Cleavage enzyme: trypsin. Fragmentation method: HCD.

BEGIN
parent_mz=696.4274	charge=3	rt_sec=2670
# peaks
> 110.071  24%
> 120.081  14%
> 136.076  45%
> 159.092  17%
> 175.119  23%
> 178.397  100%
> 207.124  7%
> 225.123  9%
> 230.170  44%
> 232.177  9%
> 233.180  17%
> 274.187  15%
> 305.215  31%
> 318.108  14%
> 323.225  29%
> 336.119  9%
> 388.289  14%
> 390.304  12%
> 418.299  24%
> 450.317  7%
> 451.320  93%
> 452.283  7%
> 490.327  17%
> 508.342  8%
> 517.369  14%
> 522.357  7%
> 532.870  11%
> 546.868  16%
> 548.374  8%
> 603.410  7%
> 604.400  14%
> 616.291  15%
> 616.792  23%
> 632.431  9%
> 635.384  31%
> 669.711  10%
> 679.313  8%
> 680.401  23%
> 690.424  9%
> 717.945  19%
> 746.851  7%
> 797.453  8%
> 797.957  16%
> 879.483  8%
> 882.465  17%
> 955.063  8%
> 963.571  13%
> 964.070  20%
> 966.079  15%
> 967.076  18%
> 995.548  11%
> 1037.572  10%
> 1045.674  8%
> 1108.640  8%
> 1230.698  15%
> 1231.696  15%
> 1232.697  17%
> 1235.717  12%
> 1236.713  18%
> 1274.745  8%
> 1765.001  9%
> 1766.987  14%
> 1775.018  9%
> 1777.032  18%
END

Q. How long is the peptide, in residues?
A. It has 9 residues.

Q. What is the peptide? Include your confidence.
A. (tmtpro)-K(tmtpro)IELLNDW(ox)K(tmtpro)
Reliability: probable

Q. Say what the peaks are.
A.
451.320	y1 +K(tmtpro)
882.465	y4 +NDW(ox)
995.548	y5 +L
1108.640	y6 +L
490.327	b3²⁺ +(tmtpro)-K(tmtpro)IE
546.868	b4²⁺ +L
603.410	b5²⁺ +L
717.945	b7²⁺ +ND
635.384	y2-H2O
690.424	parent-H2O³⁺
159.092	immonium W
305.215	intact tag